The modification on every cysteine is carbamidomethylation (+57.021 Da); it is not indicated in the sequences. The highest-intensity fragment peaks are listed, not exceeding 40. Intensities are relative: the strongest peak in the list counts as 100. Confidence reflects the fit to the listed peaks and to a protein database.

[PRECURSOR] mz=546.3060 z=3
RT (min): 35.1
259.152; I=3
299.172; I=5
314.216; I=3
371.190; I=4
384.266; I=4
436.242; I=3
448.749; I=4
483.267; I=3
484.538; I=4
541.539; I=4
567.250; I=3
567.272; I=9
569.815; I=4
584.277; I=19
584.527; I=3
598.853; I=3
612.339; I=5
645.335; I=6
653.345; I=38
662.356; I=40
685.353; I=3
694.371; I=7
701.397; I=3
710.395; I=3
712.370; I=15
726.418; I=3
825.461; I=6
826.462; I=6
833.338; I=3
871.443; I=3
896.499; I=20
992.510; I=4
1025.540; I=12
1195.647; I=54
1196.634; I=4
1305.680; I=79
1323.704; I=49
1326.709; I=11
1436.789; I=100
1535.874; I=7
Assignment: TVIQGLEALKNEHGK
Match probability: 0.99
Modified residues: none | Calculated mass: 1635.8944 Da | Mass error: +1.1 ppm | Order taken from the database: T1-V2, N11-K15
Matched peaks:
* 584.277 = y5+
* 712.370 = y6+
* 825.461 = y7+
* 896.499 = y8+
* 448.749 = y8++
* 1025.540 = y9+
* 569.815 = y10++
* 1195.647 = y11+
* 1323.704 = y12+
* 662.356 = y12++
* 1436.789 = y13+
* 567.250 = y5-NH3+
* 694.371 = y6-H2O+
* 653.345 = y12-H2O++
* 299.172 = int. IQG
* 826.462 = y7+ isotope

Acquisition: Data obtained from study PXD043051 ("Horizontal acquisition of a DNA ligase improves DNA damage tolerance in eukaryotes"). This one is from Adineta vaga. Experimental condition: material: whole animal soluble protein extract. The proteins were cleaved with trypsin. Mass spectrometer: timsTOF Pro.